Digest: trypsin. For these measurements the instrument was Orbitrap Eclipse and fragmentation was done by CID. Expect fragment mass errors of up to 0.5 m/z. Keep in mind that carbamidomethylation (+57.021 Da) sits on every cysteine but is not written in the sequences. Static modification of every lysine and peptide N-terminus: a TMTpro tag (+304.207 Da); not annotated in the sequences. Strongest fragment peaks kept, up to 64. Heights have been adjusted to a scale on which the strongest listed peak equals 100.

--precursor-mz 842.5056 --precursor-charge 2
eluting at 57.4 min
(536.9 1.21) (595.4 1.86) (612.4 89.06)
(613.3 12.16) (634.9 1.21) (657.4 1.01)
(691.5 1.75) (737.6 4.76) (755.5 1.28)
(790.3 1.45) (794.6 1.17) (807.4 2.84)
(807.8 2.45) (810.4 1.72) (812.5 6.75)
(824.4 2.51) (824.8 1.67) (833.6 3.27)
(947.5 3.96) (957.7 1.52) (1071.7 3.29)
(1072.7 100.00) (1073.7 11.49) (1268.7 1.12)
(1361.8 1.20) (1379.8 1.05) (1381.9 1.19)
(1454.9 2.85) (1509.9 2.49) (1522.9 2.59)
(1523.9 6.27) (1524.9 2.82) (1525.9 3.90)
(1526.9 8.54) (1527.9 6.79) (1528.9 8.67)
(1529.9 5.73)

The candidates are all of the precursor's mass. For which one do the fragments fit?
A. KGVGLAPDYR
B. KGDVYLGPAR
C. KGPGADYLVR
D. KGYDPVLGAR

D; KGYDPVLGAR.

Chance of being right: 99%
Interpreted peaks: 612.4 y6; 947.5 y9; 737.6 b1; 794.6 b2; 957.7 b3; 1072.7 b4; 1268.7 b6; 1381.9 b7; 1509.9 b9; 833.6 p-H2O++; 613.3 y6 isotope; 1073.7 b4 isotope